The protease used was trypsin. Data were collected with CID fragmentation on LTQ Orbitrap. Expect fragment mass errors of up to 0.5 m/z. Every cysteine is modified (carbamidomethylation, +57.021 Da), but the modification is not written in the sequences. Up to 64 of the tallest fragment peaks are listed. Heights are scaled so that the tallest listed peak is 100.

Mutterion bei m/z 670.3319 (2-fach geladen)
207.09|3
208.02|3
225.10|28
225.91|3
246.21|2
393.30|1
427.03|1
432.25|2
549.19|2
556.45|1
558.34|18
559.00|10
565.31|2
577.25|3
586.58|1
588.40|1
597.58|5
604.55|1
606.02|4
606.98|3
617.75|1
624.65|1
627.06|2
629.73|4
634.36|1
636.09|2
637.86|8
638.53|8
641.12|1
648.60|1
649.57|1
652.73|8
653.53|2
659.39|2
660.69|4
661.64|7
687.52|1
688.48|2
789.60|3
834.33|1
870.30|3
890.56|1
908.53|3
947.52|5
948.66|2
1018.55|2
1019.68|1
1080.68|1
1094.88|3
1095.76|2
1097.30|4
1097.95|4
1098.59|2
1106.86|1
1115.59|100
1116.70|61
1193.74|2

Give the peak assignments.
789.60 = y7; 1018.55 = y10; 1115.59 = y11; 558.34 = y11++; 225.10 = b2; 908.53 = b9; 207.09 = b2-H2O; 661.64 = prec-H2O++; 1019.68 = y10 M+1; 1116.70 = y11 M+1

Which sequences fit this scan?
SHPAGTEVEGEVK
Reliability: confident
Runners-up: nothing close

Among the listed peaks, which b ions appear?
b2 and b9.

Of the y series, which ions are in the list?
y7, y10 and y11.

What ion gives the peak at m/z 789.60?
The ion y7 accounts for m/z 789.60: the last 7 residues (EVEGEVK), charge 1+.